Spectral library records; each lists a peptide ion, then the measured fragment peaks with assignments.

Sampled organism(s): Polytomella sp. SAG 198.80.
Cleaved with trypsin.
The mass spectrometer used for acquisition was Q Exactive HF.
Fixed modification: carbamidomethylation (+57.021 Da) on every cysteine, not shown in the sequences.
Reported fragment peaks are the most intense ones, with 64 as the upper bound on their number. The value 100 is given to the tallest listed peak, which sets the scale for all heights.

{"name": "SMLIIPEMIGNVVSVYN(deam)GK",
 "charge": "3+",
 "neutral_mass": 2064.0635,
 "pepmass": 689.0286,
 "peaks": [[120.081, 4], [129.102, 3, "y1-H2O"], [136.075, 3, "immonium Y"], [143.082, 7], [147.113, 3, "y1"], [175.119, 2], [186.124, 2, "y2-H2O"], [191.085, 11, "a2"], [201.124, 3], [204.134, 12, "y2"], [214.119, 2, "int. NV"], [217.135, 3, "int. ML-CO"], [219.080, 22, "b2"], [227.176, 3, "int. LI"], [245.130, 3, "int. ML"], [260.195, 2], [268.165, 5], [271.140, 4, "int. GNV"], [276.672, 2], [285.156, 2, "int. IGN"], [287.143, 2], [301.151, 5, "y3-H2O"], [314.153, 5, "b3-H2O"], [315.129, 9], [319.161, 26, "y3"], [325.188, 2], [330.164, 4], [332.163, 61, "b3"], [336.123, 2], [340.184, 3, "int. IPE"], [358.142, 29, "int. PEM"], [370.205, 3], [374.288, 4], [384.215, 3], [400.225, 3], [417.252, 11, "a4"], [429.216, 9], [439.233, 6], [443.233, 8], [445.249, 43, "b4"], [464.214, 13, "y4-H2O"], [471.229, 10, "int. IPEM"], [472.736, 5], [482.224, 48, "y4"], [489.311, 7], [514.309, 6], [528.252, 5, "int. PEMIG"], [542.304, 7], [558.331, 17, "b5"], [564.268, 6, "y5-NH3"], [581.297, 12, "y5"], [584.307, 5], [603.281, 8], [625.273, 8], [642.291, 16, "int. PEMIGN"], [650.311, 10, "y6-H2O"], [668.323, 82, "y6"], [741.358, 29], [755.364, 15], [767.391, 92, "y7"], [866.465, 15, "y8"], [980.510, 20, "y9"], [1037.524, 100, "y10"], [1150.588, 30]]}
Confidence in the match: 99%